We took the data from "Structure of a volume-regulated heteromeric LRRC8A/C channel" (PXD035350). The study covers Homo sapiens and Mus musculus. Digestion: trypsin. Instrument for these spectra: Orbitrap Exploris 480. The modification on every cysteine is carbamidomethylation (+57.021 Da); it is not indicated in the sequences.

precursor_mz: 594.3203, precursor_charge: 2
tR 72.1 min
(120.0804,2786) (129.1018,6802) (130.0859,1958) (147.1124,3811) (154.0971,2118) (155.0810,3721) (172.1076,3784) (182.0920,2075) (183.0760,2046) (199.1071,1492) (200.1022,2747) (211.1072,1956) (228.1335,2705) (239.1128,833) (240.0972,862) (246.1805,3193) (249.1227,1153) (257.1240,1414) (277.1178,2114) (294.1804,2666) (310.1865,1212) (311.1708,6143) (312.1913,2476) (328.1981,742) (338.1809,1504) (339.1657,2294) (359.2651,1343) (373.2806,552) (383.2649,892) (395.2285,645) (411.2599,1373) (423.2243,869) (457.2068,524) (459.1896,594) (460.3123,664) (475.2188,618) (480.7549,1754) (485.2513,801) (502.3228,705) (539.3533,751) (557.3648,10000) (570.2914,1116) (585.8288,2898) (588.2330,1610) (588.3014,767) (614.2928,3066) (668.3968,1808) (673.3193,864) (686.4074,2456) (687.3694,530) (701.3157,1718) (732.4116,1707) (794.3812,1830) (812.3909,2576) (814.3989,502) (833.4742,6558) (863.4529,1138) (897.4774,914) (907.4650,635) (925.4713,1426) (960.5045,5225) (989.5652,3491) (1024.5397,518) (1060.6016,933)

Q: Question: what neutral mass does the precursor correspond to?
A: It is 1186.626 Da, since (m/z − 1.00728) × 2 gives that value.

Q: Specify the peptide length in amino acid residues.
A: 10 amino acid residues.

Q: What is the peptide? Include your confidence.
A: VQPMTEELLK
Certainty: very strong

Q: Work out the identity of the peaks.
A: y1-18 (129.1018); y8 (960.5045); y1 (147.1124); b2 (228.1335); y1-17 (130.0859); b2-17 (211.1072); y8^2 (480.7549); y6 (732.4116); y7 (863.4529); y7-18^2 (423.2243); y4 (502.3228); y3 (373.2806)
Probably mixed in: QAGVFEPTIVK [z=2] - b2 (200.1022); y2 (246.1805); b3 (257.1240); y3 (359.2651); y4 (460.3123); y5 (557.3648); y6 (686.4074); y7 (833.4742); y9 (989.5652); y10 (1060.6016)